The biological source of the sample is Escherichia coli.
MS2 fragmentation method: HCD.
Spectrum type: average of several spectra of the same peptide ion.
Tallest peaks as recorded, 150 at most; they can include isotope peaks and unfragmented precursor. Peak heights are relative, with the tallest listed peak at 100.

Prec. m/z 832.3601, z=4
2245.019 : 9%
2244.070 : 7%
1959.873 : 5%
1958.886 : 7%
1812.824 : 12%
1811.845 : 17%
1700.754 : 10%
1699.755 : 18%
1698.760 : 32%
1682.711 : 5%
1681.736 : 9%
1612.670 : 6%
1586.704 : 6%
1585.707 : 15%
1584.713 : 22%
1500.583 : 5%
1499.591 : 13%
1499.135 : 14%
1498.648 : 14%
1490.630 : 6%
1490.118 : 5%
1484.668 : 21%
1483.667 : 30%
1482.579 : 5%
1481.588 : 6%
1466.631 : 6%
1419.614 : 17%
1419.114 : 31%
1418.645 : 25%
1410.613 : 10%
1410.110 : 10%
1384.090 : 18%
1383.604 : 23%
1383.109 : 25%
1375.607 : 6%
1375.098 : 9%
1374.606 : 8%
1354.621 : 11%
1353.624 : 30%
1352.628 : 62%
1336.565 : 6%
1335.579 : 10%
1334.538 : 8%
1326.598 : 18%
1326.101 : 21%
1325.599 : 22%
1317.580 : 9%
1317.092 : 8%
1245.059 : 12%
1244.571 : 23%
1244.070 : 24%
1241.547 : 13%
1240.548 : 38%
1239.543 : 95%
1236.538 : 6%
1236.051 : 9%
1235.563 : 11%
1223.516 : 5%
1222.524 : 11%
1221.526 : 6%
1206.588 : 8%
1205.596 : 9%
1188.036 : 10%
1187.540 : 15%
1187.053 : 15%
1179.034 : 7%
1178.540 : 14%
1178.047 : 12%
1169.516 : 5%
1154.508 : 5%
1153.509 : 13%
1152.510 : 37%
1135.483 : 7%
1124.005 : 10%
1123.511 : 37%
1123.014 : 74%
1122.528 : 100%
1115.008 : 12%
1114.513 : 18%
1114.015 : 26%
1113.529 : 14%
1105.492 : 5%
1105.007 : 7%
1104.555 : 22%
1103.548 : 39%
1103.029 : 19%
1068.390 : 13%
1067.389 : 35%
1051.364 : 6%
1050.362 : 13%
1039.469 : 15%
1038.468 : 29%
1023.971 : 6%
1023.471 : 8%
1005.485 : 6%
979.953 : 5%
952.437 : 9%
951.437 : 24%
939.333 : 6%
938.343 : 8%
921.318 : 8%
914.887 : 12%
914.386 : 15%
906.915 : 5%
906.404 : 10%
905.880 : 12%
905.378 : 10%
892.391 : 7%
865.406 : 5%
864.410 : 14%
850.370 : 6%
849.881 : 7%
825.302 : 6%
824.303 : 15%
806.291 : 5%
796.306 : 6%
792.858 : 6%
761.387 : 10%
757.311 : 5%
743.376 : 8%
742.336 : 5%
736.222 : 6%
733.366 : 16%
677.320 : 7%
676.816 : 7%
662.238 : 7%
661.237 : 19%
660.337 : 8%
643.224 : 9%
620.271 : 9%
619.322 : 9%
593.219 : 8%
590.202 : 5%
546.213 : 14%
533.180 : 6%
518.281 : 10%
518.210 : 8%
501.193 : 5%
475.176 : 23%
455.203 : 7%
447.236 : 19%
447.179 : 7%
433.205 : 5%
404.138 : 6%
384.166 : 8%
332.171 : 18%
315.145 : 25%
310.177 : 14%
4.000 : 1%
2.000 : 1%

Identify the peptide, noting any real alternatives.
{"AGWC[Carbamidomethyl]ADYNEP[Oxidation]TSFLNTMLSNSSMNTAHYK": "99%"}

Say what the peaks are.
310.177: y2+ +YK
447.236: y3+ +H
619.322: y5+ +TA
733.366: y6+ +N
864.410: y7+ +M
951.437: y8+ +S
1038.468: y9+ +S
1152.510: y10+ +N
1239.543: y11+ +S
620.271: y11++
1352.628: y12+ +L
676.816: y12++
1483.667: y13+ +M
742.336: y13++
1584.713: y14+ +T
792.858: y14++
1698.760: y15+ +N
849.881: y15++
1811.845: y16+ +L
1958.886: y17+ +F
979.953: y17++
1023.471: y18++ +S
315.145: b3+ +AGW
475.176: b4+ +C[Carbamidomethyl]
546.213: b5+ +A
661.237: b6+ +D
824.303: b7+ +Y
938.343: b8+ +N
1067.389: b9+ +E
1135.483: y10-NH3+
1221.526: y11-H2O+
1222.524: y11-NH3+
1466.631: y13-NH3+
1681.736: y15-NH3+
643.224: b6-H2O+
806.291: b7-H2O+
921.318: b8-NH3+
1050.362: b9-NH3+
447.179: a4+
518.210: a5+
796.306: a7+
404.138: GWC[Carbamidomethyl] internal
433.205: TMLS internal
533.180: WC[Carbamidomethyl]AD internal
662.238: b6+ iso1
677.320: y12++ iso1
825.302: b7+ iso1
850.370: y15++ iso1
865.406: y7+ iso1
939.333: b8+ iso1
952.437: y8+ iso1
1023.971: y18++ iso1
1039.469: y9+ iso1
1051.364: b9-NH3+ iso1
1068.390: b9+ iso1
1153.509: y10+ iso1
1154.508: y10+ iso2
1223.516: y11-NH3+ iso1
1240.548: y11+ iso1
1241.547: y11+ iso2
1353.624: y12+ iso1
1354.621: y12+ iso2
1484.668: y13+ iso1
1585.707: y14+ iso1
1586.704: y14+ iso2
1699.755: y15+ iso1
1700.754: y15+ iso2
1812.824: y16+ iso1
1959.873: y17+ iso1